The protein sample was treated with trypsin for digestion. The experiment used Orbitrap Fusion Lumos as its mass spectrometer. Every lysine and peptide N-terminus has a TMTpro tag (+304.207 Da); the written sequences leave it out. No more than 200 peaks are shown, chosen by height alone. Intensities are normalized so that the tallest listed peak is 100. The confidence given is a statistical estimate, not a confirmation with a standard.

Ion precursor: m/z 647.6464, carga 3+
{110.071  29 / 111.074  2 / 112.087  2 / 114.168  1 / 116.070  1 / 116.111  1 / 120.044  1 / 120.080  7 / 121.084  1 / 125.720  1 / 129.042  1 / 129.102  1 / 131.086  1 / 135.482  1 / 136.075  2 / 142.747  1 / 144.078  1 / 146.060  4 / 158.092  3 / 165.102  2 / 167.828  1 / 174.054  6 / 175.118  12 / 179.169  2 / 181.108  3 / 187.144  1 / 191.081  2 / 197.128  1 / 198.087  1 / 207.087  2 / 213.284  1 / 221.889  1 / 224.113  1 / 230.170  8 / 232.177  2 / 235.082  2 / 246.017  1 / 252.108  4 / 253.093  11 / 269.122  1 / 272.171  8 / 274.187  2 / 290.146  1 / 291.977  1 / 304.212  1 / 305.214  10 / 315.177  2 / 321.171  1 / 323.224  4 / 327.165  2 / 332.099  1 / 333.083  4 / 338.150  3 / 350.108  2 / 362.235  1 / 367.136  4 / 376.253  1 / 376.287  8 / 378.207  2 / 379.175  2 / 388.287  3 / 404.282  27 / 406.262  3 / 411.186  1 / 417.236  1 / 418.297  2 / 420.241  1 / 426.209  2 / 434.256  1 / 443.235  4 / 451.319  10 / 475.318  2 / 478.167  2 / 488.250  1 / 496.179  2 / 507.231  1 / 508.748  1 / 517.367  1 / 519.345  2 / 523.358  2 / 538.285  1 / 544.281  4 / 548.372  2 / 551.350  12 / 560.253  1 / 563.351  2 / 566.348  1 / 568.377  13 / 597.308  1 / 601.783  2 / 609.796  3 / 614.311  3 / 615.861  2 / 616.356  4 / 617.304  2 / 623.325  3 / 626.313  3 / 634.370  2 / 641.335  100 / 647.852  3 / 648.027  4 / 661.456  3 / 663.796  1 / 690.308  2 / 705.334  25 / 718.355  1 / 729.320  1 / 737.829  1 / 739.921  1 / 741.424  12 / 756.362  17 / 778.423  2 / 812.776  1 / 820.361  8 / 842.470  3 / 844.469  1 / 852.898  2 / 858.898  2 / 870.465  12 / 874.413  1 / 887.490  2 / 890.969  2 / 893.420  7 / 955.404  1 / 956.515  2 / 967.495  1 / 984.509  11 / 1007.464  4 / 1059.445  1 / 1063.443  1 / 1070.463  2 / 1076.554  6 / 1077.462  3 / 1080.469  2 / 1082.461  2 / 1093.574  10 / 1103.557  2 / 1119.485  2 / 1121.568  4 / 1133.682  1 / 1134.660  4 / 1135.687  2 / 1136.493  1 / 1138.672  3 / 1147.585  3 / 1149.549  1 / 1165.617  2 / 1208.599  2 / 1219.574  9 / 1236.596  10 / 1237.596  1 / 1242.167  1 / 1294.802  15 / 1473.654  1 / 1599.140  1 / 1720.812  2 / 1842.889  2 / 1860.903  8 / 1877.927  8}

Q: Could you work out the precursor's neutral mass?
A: It comes to 1939.917 Da, via (m/z − 1.00728) × 3.

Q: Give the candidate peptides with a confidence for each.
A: VFW[+3.9949]ENHDPTQGM[+15.9949]R
Conf.: very likely

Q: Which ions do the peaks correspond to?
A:
110.07,Imm-H
111.07,Imm-H iso1
112.09,Imm-R-NH3
120.08,Imm-F
121.08,Imm-F iso1
158.09,y1-NH3
175.12,y1
305.21,intact tag
315.18,y3-CH4SO
327.17,internal PTQ
367.14,internal NHD
376.29,a1
379.18,y3
404.28,b1
443.24,y4-CH4SO
496.18,internal ENHD
507.23,y4
523.36,a2
544.28,y5-CH4SO
551.35,b2
609.80,b7-H2O++
626.31,precursor-CH4SO+++
641.34,y6-CH4SO
705.33,y6
741.42,b3
756.36,y7-CH4SO
820.36,y7
842.47,a4
870.47,b4
893.42,y8-CH4SO
956.52,a5
984.51,b5
1007.46,y9-CH4SO
1093.57,a6
1103.56,b6-H2O
1121.57,b6
1208.60,a7
1219.57,b7-NH3
1236.60,b7
1237.60,b7 iso1
1473.65,y12-CH4SO

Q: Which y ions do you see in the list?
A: y1, y3, y4, y6 and y7.

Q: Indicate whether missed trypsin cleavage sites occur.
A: Missed sites: 0.

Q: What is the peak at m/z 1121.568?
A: The signal at m/z 1121.568 corresponds to b6, namely the first 6 residues (VFWENH), charge 1+.